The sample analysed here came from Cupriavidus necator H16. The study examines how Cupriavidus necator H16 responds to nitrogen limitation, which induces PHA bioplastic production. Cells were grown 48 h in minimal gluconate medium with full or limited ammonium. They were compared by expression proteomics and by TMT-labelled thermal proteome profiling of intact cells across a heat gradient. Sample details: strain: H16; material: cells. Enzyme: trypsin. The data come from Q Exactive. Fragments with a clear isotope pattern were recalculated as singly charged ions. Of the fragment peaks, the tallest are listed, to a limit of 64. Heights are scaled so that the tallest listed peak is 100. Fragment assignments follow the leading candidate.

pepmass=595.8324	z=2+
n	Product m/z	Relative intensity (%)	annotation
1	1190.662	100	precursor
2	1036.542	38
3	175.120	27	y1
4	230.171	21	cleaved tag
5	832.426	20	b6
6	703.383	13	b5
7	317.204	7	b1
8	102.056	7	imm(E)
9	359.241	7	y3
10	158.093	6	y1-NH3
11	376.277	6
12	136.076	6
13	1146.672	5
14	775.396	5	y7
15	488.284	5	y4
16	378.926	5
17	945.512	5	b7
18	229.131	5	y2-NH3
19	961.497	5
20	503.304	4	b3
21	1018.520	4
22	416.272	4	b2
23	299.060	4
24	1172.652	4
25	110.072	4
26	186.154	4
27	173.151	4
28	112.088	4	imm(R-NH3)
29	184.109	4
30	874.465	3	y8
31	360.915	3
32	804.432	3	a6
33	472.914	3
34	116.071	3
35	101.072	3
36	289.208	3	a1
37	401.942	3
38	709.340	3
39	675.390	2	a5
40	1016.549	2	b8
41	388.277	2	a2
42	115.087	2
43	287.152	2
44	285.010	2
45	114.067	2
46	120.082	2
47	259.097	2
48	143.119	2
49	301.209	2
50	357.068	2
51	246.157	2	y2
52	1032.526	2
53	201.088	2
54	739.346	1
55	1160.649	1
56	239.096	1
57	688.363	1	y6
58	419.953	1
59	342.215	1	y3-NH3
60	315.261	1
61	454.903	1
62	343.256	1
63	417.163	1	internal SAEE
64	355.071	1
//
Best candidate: [TMT6plex]-SVSAEELAR
Confidence in the match: 99%
Modified residues: a TMT 6/10/11-plex tag on the N-terminus
Monoisotopic mass: 1189.6506 Da
Error: -0.3 ppm
Explained intensity: 65%
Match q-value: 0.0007
Protein match: Glutamyl-tRNA(Gln) amidotransferase subunit A (gatA, Q0KFF8)
Location: 22-30
Species: Cupriavidus necator
Precursor neutral mass: 1189.650 Da
Order taken from the database: A4-E5